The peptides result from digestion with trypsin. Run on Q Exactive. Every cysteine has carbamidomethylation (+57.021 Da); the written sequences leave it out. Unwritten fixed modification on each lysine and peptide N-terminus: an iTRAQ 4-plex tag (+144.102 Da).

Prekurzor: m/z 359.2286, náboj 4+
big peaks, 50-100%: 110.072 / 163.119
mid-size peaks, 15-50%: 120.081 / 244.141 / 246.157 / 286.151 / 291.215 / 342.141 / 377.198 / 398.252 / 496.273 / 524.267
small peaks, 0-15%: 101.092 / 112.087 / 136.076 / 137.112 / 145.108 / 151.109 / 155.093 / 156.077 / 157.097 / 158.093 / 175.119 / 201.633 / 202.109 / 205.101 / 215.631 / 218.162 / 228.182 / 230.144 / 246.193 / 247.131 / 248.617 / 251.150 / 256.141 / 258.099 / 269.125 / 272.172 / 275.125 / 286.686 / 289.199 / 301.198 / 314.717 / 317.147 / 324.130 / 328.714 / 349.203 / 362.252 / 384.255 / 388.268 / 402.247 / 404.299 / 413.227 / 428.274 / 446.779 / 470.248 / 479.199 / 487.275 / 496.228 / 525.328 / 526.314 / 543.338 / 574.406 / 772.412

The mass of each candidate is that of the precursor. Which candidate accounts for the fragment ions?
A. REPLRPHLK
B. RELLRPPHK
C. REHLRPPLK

RELLRPPHK, labeled B. Matched b and y fragment ions: 4 for A, 8 for B and 4 for C.

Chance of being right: 99%
Identified fragments: 110.072 (immonium H); 112.087 (immonium R-NH3); 145.108 (whole tag); 151.109 (b1^2); 215.631 (b2^2); 272.172 (b3^2); 291.215 (y1); 328.714 (b4^2); 398.252 (b5-NH3^2); 413.227 (b2-NH3); 428.274 (y2); 446.779 (b6-NH3^2); 525.328 (y3); 526.314 (b3-NH3); 543.338 (b3)